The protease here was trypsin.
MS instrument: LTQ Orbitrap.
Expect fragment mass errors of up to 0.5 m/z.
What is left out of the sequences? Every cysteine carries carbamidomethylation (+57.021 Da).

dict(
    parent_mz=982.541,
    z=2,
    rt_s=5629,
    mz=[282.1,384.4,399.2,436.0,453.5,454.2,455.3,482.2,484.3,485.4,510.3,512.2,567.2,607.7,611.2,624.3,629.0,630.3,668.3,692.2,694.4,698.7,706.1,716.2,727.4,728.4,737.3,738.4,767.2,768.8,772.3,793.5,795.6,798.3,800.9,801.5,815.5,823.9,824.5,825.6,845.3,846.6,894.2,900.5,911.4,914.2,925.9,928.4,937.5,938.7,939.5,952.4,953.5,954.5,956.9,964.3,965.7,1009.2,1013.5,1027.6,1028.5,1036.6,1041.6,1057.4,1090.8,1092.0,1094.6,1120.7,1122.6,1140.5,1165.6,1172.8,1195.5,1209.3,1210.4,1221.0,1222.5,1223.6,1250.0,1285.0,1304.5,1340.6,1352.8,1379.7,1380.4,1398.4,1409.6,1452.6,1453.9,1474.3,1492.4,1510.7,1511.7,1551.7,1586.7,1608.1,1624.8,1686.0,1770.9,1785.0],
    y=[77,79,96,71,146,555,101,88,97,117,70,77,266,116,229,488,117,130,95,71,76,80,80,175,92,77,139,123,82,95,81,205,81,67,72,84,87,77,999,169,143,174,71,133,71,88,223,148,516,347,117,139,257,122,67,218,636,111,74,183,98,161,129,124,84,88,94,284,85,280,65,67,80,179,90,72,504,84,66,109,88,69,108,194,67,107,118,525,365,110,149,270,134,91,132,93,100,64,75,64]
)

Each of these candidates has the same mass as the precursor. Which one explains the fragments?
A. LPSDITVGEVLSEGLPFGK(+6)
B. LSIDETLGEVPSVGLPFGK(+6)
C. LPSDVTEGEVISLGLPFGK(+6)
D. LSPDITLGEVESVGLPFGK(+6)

LPSDVTEGEVISLGLPFGK(+6), candidate C. How many b and y ions match? 9 for A, 11 for B, 20 for C and 9 for D.

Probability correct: 0.99
Labelled peaks: 436.0 = y4-H2O, 454.2 = y4, 455.3 = y4 M+1, 512.2 = b5, 567.2 = y5, 624.3 = y6, 737.3 = y7, 824.5 = y8, 825.6 = y8 M+1, 925.9 = y18(2+), 928.4 = b9, 937.5 = y9, 1027.6 = b10, 1028.5 = b10 M+1, 1036.6 = y10, 1140.5 = b11, 1165.6 = y11, 1222.5 = y12, 1223.6 = y12 M+1, 1340.6 = b13, 1379.7 = b14-H2O, 1452.6 = y14, 1510.7 = b15, 1511.7 = b15 M+1, 1551.7 = y15